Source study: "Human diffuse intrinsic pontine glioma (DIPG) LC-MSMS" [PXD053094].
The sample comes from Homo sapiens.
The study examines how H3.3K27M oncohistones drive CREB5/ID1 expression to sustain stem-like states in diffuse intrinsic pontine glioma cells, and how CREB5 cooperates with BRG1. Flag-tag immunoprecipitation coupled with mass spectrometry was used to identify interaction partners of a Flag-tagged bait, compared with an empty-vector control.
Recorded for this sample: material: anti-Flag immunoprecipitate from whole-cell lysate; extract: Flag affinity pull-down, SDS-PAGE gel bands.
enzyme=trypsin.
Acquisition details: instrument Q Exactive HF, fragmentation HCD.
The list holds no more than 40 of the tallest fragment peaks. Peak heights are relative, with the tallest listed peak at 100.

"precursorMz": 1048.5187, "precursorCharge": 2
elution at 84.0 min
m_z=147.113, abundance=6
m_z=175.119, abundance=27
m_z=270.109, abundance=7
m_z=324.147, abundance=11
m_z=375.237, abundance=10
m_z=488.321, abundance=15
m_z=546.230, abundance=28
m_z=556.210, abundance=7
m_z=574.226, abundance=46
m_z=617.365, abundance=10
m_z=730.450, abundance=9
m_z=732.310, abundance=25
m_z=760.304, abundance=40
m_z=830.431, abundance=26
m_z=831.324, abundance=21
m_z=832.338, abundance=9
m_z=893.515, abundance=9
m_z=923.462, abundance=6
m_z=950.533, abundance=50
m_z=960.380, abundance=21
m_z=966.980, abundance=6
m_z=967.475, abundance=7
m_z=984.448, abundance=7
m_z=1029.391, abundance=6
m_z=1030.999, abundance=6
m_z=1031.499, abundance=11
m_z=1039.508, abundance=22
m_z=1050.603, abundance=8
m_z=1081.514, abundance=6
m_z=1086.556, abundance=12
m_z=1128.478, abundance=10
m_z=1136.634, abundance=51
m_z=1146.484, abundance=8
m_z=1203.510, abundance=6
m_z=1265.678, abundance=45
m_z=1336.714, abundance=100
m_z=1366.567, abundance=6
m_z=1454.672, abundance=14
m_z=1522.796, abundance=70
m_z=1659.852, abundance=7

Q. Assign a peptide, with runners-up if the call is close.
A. YSGEHWAESVGYLEISLR, probability 90%

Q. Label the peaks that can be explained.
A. 175.119 y1 | 324.147 int HW | 375.237 y3 | 488.321 y4 | 546.230 a5 | 574.226 b5 | 617.365 y5 | 730.450 y6 | 732.310 a6 | 760.304 b6 | 830.431 y14++ | 893.515 y7 | 923.462 y16++ | 950.533 y8 | 960.380 b8 | 966.980 y17++ | 967.475 y17++ 13C | 1039.508 precursor-H2O++ | 1128.478 b10-H2O | 1136.634 y10 | 1146.484 b10 | 1203.510 b11 | 1265.678 y11 | 1336.714 y12 | 1366.567 b12 | 1522.796 y13 | 1659.852 y14

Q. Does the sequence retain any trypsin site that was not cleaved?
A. There are none.